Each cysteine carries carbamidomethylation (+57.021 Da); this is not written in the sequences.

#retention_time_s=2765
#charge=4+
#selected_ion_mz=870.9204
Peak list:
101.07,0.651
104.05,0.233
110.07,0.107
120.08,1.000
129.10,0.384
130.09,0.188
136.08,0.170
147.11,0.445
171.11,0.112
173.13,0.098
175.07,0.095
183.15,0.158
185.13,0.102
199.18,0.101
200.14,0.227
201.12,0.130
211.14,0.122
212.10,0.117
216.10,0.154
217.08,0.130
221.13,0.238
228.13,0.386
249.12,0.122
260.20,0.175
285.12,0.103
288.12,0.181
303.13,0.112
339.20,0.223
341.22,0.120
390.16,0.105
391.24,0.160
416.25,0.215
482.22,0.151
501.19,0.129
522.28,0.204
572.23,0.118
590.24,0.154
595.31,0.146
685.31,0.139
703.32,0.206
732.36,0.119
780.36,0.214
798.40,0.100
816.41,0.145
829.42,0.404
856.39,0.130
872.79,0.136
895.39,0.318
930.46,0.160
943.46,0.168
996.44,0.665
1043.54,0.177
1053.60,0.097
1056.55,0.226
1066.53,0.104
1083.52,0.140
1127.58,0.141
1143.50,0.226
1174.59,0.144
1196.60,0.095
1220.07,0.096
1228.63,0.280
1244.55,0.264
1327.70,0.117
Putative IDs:
#1 SSQSEALLNITNN[Deamidated]GIHFAPLQTFTDEEMMIK 75%
#2 SSQSEALLNITN[Deamidated]NGIHFAPLQTFTDEEMMIK 15%
#3 SSQSEALLNITNNGIHFAPLQ[Deamidated]TFTDEEMMIK 5%
Precursor neutral mass: 3479.652 Da
Matched peaks for the first candidate:
- y1 +K, 147.11
- y2 +I, 260.20
- y3 +M, 391.24
- y4 +M, 522.28
- y6 +EE, 780.36
- y7 +D, 895.39
- y8 +T, 996.44
- y9 +F, 1143.50
- y10 +T, 1244.55
- b2 +SS, 175.07
- b3 +Q, 303.13
- b4 +S, 390.16
- b6 +EA, 590.24
- b7 +L, 703.32
- b8 +L, 816.41
- b9 +N, 930.46
- b10 +I, 1043.54
- y1-H2O, 129.10
- y1-NH3, 130.09
- b3-H2O, 285.12
- b5-H2O, 501.19
- b6-H2O, 572.23
- b7-H2O, 685.31
- b8-H2O, 798.40
- internal GI, 171.11
- internal PL-CO, 183.15
- internal AL, 185.13
- internal LN-CO, 200.14
- internal PL, 211.14
- internal SQ, 216.10
- internal SE, 217.08
- internal TF-CO, 221.13
- internal LN, 228.13
- internal TF, 249.12
- internal SEA, 288.12
- internal PLQ, 339.20
- internal LLN, 341.22
- immonium Q, 101.07
- immonium M, 104.05
- immonium H, 110.07
- immonium F, 120.08

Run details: Sample origin: Homo sapiens. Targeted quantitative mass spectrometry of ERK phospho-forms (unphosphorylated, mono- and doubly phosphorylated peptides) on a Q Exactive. Digestion enzyme: trypsin. Fragmentation = HCD.